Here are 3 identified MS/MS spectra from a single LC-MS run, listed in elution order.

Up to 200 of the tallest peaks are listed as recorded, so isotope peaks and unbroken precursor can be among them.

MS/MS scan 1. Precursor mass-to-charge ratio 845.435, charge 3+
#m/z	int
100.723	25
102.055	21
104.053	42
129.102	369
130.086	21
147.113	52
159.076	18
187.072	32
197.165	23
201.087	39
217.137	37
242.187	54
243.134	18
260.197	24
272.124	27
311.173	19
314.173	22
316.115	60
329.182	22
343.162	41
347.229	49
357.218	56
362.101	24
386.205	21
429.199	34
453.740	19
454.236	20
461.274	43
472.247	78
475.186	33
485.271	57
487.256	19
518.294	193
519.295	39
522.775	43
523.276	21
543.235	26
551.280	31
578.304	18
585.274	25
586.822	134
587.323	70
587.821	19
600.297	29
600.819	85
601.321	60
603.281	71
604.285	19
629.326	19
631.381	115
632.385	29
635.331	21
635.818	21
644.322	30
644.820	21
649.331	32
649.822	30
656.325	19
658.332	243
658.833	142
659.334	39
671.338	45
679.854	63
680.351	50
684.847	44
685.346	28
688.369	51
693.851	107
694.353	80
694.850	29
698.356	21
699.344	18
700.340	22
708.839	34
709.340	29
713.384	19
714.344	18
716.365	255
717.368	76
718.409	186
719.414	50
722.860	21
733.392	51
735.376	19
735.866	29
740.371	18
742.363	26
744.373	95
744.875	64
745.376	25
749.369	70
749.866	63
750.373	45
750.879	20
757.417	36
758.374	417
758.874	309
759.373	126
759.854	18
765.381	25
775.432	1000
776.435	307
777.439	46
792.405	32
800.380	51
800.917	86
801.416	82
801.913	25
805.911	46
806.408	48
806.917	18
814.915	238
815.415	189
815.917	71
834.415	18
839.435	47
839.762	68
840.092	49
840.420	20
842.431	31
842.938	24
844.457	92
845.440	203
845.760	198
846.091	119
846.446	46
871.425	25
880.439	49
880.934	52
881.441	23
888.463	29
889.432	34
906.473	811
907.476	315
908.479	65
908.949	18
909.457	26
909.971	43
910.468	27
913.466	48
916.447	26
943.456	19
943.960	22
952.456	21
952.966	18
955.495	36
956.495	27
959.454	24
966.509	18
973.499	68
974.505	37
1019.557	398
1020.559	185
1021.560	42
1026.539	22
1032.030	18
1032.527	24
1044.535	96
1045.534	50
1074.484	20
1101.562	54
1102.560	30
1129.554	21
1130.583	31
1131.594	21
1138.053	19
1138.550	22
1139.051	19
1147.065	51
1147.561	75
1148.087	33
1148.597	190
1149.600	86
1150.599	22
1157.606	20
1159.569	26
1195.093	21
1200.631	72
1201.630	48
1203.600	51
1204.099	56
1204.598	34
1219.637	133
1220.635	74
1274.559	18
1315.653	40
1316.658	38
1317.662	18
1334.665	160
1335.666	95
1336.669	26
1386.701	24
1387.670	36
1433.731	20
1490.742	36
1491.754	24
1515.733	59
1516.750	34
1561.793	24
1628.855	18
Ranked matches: {"KLDDMLKEAGVDAELMGSLGNSIK": 0.99}
Theoretical neutral mass: 2533.2768 Da
Intensity explained: 81%
Fragment matches: Imm-E = 102.055, Imm-M = 104.053, y(1)-18 = 129.102, y(1)-17 = 130.086, y(1) = 147.113, int. DA-28 = 159.076, int. DA = 187.072, int. EA = 201.087, b(2) = 242.187, int. EL = 243.134, y(2) = 260.197, int. GVD = 272.124, int. KEA-18 = 311.173, int. AEL = 314.173, int. DAE = 316.115, int. KEA = 329.182, int. AGVD = 343.162, y(3) = 347.229, int. DDM = 362.101, int. KEAG = 386.205, int. DAEL = 429.199, y(9)^2 = 453.740, y(4) = 461.274, int. LDDM = 475.186, b(8)^2 = 487.256, y(5) = 518.294, y(5) 13C = 519.295, b(9)^2 = 522.775, b(9)^2 13C = 523.276, b(10)^2 = 551.280, b(5)-18 = 585.274, b(11)^2 = 600.819, b(11)^2 13C = 601.321, b(5) = 603.281, b(5) 13C = 604.285, y(6) = 631.381, y(6) 13C = 632.385, b(12)-18^2 = 649.331, b(12)-17^2 = 649.822, b(12)^2 = 658.332, b(12)^2 13C = 658.833, b(12)^2 13C2 = 659.334, b(13)-18^2 = 684.847, b(13)-18^2 13C = 685.346, a(6) = 688.369, b(13)^2 = 693.851, b(13)^2 13C = 694.353, b(13)^2 13C2 = 694.850, b(6)-18 = 698.356, b(6)-17 = 699.344, b(6) = 716.365, b(6) 13C = 717.368, y(7) = 718.409, y(7) 13C = 719.414, b(14)-18^2 = 749.369, b(14)-18^2 13C = 749.866, b(14)-18^2 13C2 = 750.373, b(14)-18^2 13C3 = 750.879, y(8)-18 = 757.417, b(14)^2 = 758.374, b(14)^2 13C = 758.874, b(14)^2 13C2 = 759.373, y(8) = 775.432, y(8) 13C = 776.435, y(8) 13C2 = 777.439, b(15)-18^2 = 805.911, b(15)-18^2 13C = 806.408, b(15)^2 = 814.915, b(15)^2 13C = 815.415, b(15)^2 13C2 = 815.917, prec-18^3 = 839.435, prec-18^3 13C = 839.762, prec-18^3 13C2 = 840.092, prec-18^3 13C3 = 840.420, prec^3 = 845.440, b(16)-18^2 = 871.425, b(16)^2 = 880.439, b(16)^2 13C = 880.934, b(16)^2 13C2 = 881.441, y(9)-18 = 888.463, y(9) = 906.473, y(9) 13C = 907.476, y(9) 13C2 = 908.479, b(17)^2 = 908.949, b(17)^2 13C = 909.457, y(18)^2 = 909.971, y(18)^2 13C = 910.468, b(18)-18^2 = 943.456, b(18)-18^2 13C = 943.960, b(18)^2 = 952.456, b(18)^2 13C = 952.966, b(8)-18 = 955.495, b(8)-18 13C = 956.495, y(19)^2 = 966.509, b(8) = 973.499, b(8) 13C = 974.505, y(10) = 1019.557, y(10) 13C = 1020.559, y(10) 13C2 = 1021.560, b(9)-18 = 1026.539, y(20)^2 = 1032.030, y(20)^2 13C = 1032.527, b(9) = 1044.535, b(9) 13C = 1045.534, b(10) = 1101.562, b(10) 13C = 1102.560, y(11)-18 = 1130.583, y(11)-18 13C = 1131.594, b(22)^2 = 1138.053, b(22)^2 13C = 1138.550, b(22)^2 13C2 = 1139.051, y(22)^2 = 1147.065, y(22)^2 13C = 1147.561, y(11) = 1148.597, y(11) 13C = 1149.600, y(11) 13C2 = 1150.599, y(23)-17^2 = 1195.093, b(11) = 1200.631, b(11) 13C = 1201.630, y(23)^2 = 1203.600, y(23)^2 13C = 1204.099, y(23)^2 13C2 = 1204.598, y(12) = 1219.637, y(12) 13C = 1220.635, b(12) = 1315.653, b(12) 13C = 1316.658, b(12) 13C2 = 1317.662, y(13) = 1334.665, y(13) 13C = 1335.666, y(13) 13C2 = 1336.669, b(13) = 1386.701, y(14) = 1433.731, y(15) = 1490.742, y(15) 13C = 1491.754, b(14) = 1515.733, y(16) = 1561.793

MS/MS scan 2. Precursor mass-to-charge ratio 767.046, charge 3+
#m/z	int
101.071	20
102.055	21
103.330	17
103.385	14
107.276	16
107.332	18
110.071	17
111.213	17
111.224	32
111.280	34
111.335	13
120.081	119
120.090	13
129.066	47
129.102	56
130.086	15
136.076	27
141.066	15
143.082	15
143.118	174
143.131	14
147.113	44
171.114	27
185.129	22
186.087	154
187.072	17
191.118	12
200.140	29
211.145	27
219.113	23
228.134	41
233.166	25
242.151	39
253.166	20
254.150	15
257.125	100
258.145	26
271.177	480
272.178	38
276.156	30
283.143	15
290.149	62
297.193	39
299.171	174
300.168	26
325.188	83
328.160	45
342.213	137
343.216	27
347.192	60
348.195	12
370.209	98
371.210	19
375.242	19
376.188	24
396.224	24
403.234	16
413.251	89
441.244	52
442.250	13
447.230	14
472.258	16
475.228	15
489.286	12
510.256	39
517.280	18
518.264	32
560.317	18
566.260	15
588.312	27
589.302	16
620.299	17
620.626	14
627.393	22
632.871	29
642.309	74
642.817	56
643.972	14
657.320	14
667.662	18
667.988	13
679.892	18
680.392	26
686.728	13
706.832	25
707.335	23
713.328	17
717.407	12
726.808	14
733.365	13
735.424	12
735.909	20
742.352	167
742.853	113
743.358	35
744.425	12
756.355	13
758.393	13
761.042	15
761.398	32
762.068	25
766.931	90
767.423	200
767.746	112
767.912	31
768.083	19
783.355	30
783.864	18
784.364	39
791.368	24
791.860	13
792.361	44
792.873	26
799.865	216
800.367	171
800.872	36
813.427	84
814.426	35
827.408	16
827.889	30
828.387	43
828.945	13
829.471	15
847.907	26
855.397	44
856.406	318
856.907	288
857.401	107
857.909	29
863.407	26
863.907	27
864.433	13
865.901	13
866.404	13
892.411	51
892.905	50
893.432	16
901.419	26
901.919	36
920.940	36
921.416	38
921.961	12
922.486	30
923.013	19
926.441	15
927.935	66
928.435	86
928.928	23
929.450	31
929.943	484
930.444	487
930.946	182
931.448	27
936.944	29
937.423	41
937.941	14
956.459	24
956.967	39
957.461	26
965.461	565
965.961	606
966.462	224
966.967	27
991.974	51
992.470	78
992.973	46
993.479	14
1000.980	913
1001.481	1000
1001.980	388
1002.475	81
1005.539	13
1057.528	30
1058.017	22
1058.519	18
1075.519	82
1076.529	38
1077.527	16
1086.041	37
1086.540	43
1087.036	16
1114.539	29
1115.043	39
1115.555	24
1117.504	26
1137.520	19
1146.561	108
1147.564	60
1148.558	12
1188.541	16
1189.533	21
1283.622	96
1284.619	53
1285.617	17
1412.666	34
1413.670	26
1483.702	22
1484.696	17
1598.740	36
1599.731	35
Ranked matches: {"AGGIAAFIDAEHAFDRFYAEK": 0.99}
Theoretical neutral mass: 2298.1069 Da
Intensity explained: 77%
Fragment matches: a(2) = 101.071, Imm-E = 102.055, Imm-H = 110.071, Imm-F = 120.081, b(2) = 129.066, y(1)-18 = 129.102, y(1)-17 = 130.086, Imm-Y = 136.076, int. AA = 143.082, int. GI-28 = 143.118, y(1) = 147.113, int. GI = 171.114, int. IA = 185.129, b(3) = 186.087, int. DA = 187.072, int. AF-28 = 191.118, int. AF = 219.113, int. GGI = 228.134, int. GIA = 242.151, y(2)-18 = 258.145, a(4) = 271.177, a(4) 13C = 272.178, y(2) = 276.156, int. AAF = 290.149, b(4) = 299.171, a(5) = 342.213, a(5) 13C = 343.216, y(3) = 347.192, y(3) 13C = 348.195, b(5) = 370.209, b(5) 13C = 371.210, int. FID = 376.188, int. IAAF = 403.234, a(6) = 413.251, b(6) = 441.244, b(6) 13C = 442.250, y(4) = 510.256, a(7) = 560.317, b(7) = 588.312, y(10)^2 = 642.309, y(5) = 657.320, y(11)^2 = 706.832, y(11)^2 13C = 707.335, y(12)^2 = 742.352, y(12)^2 13C = 742.853, y(12)^2 13C2 = 743.358, prec-18^3 = 761.042, y(13)^2 = 799.865, y(13)^2 13C = 800.367, y(13)^2 13C2 = 800.872, y(6) = 813.427, y(6) 13C = 814.426, y(14)^2 = 856.406, y(14)^2 13C = 856.907, y(15)-18^2 = 920.940, y(15)-17^2 = 921.416, y(15)^2 = 929.943, y(15)^2 13C = 930.444, y(15)^2 13C2 = 930.946, y(15)^2 13C3 = 931.448, y(16)-18^2 = 956.459, y(16)-18^2 13C = 956.967, y(16)-18^2 13C2 = 957.461, y(16)^2 = 965.461, y(16)^2 13C = 965.961, y(16)^2 13C2 = 966.462, y(16)^2 13C3 = 966.967, y(17)-18^2 = 991.974, y(17)-17^2 = 992.470, y(17)-17^2 13C = 992.973, y(17)-17^2 13C2 = 993.479, y(17)^2 = 1000.980, y(17)^2 13C = 1001.481, y(17)^2 13C2 = 1001.980, y(17)^2 13C3 = 1002.475, y(18)^2 = 1057.528, y(8) = 1075.519, y(8) 13C = 1076.529, y(8) 13C2 = 1077.527, y(19)^2 = 1086.041, y(19)^2 13C = 1086.540, y(19)^2 13C2 = 1087.036, y(20)^2 = 1114.539, y(20)^2 13C = 1115.043, y(9) = 1146.561, y(9) 13C = 1147.564, y(9) 13C2 = 1148.558, y(10) = 1283.622, y(10) 13C = 1284.619, y(10) 13C2 = 1285.617, y(11) = 1412.666, y(11) 13C = 1413.670, y(12) = 1483.702, y(12) 13C = 1484.696, y(13) = 1598.740, y(13) 13C = 1599.731

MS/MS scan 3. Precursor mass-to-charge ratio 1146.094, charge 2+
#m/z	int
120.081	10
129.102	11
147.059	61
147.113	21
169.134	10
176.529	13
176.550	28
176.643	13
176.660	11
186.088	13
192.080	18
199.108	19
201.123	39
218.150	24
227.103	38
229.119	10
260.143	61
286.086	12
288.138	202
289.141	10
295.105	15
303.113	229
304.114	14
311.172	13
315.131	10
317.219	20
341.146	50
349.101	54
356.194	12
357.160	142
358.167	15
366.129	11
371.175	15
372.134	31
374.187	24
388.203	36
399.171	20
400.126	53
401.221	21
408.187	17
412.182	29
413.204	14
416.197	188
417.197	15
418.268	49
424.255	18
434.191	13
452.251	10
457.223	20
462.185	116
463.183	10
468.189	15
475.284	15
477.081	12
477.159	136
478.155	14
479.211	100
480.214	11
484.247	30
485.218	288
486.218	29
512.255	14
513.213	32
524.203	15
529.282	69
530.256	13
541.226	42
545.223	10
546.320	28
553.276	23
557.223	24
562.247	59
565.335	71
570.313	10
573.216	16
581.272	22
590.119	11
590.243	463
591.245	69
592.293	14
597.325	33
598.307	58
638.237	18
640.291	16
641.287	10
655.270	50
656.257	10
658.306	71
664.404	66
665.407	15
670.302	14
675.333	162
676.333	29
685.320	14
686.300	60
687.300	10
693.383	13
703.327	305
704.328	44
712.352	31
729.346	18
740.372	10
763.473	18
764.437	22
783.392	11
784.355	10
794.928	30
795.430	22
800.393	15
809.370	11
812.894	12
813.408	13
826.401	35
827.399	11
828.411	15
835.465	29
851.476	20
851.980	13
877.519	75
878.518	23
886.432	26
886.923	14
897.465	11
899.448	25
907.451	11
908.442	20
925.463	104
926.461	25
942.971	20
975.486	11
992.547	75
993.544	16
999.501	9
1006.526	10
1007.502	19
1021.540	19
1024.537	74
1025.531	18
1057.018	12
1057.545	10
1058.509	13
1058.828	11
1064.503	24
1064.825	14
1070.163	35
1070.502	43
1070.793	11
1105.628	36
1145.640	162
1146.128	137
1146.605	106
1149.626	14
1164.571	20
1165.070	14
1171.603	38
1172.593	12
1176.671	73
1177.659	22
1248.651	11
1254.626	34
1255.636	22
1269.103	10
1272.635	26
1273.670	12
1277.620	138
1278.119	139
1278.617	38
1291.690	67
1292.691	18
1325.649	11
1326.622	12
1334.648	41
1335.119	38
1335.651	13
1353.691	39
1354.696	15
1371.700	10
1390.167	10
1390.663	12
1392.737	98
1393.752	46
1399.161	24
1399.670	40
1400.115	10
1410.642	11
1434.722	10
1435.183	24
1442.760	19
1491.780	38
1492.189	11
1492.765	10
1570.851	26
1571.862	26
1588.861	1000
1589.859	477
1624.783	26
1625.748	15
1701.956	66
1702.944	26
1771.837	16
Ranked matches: {"LC[+71.0371]C[+71.0371]QIPVTDAIDNVVFTVAK": 0.90}
Fragment matches: Imm-F = 120.081, y(1)-18 = 129.102, y(1) = 147.113, y(2)-17 = 201.123, y(2) = 218.150, int. ID = 229.119, a(2) = 260.143, b(2) = 288.138, b(2) 13C = 289.141, int. C[+71.0371]Q = 303.113, int. C[+71.0371]Q 13C = 304.114, y(3) = 317.219, int. C[+71.0371]C[+71.0371] = 349.101, int. PVTD = 413.204, int. C[+71.0371]QI = 416.197, int. C[+71.0371]QI 13C = 417.197, y(4) = 418.268, a(3) = 434.191, b(3) = 462.185, int. C[+71.0371]C[+71.0371]Q = 477.159, a(4) = 562.247, y(5) = 565.335, b(4)-17 = 573.216, b(4) = 590.243, b(4) 13C = 591.245, int. PVTDAI = 597.325, y(6) = 664.404, y(6) 13C = 665.407, a(5) = 675.333, a(5) 13C = 676.333, b(5)-18 = 685.320, b(5)-17 = 686.300, b(5)-17 13C = 687.300, b(5) = 703.327, b(5) 13C = 704.328, y(7) = 763.473, y(15)^2 = 794.928, y(15)^2 13C = 795.430, y(16)^2 = 851.476, y(16)^2 13C = 851.980, y(8) = 877.519, y(8) 13C = 878.518, b(7) = 899.448, y(9) = 992.547, y(9) 13C = 993.544, y(10) = 1105.628, y(11) = 1176.671, y(12)-18 = 1273.670, y(12) = 1291.690, y(12) 13C = 1292.691, y(13) = 1392.737, y(13) 13C = 1393.752, y(15)-18 = 1570.851, y(15)-18 13C = 1571.862, y(15) = 1588.861, y(15) 13C = 1589.859, y(16) = 1701.956

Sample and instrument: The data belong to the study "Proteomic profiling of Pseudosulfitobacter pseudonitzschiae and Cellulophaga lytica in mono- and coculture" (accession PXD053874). Organisms in this study: Cellulophaga lytica and Pseudosulfitobacter pseudonitzschiae. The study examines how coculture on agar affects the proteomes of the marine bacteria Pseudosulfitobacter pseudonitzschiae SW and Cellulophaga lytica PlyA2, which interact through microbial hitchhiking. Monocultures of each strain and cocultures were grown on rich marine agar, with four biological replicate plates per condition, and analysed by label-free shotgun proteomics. Experimental condition: material: cells from agar colonies; medium: RMAR agar (1.2% agar). Peptides were generated by digestion with trypsin. Spectra were acquired by HCD fragmentation; the instrument was Orbitrap Exploris 480.